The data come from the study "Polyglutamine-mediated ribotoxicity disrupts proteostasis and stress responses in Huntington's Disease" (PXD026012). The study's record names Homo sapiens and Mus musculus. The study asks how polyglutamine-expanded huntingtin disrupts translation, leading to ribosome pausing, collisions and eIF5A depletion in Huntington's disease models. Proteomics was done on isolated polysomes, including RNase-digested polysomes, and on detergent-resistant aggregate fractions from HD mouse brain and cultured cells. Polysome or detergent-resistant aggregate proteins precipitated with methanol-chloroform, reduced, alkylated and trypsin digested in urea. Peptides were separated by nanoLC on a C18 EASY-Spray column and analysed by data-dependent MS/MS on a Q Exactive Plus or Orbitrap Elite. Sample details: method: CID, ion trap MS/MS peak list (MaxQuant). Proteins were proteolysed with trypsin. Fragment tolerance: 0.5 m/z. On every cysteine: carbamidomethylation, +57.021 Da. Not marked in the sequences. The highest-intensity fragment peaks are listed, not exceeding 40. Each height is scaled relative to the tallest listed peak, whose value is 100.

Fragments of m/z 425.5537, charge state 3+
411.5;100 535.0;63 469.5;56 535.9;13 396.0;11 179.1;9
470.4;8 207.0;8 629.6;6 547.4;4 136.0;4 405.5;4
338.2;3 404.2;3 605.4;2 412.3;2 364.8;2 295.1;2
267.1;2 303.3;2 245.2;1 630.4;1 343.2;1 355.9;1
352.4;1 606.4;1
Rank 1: (carb)-YMFSRPFRK [strong]
Formula: C59H87N17O13S | Mass error: +0.2 ppm | Matched intensity: 52% | Cleavages seen: 4 of 8 | Stretches of unproven order: S4-R5, P6-K9
Peak annotations:
411.5;100[?] 535.0;63[y8++] 469.5;56[y7++] 535.9;13[?] 396.0;11[y6++] 179.1;9[a1]
470.4;8[?] 207.0;8[b1] 629.6;6[?] 547.4;4[y4] 136.0;4[imm Y] 405.5;4[?]
338.2;3[b2] 404.2;3[b6-H2O++] 605.4;2[?] 412.3;2[?] 364.8;2[?] 295.1;2[?]
267.1;2[?] 303.3;2[?] 245.2;1[?] 630.4;1[?] 343.2;1[?] 355.9;1[?]
352.4;1[?] 606.4;1[?]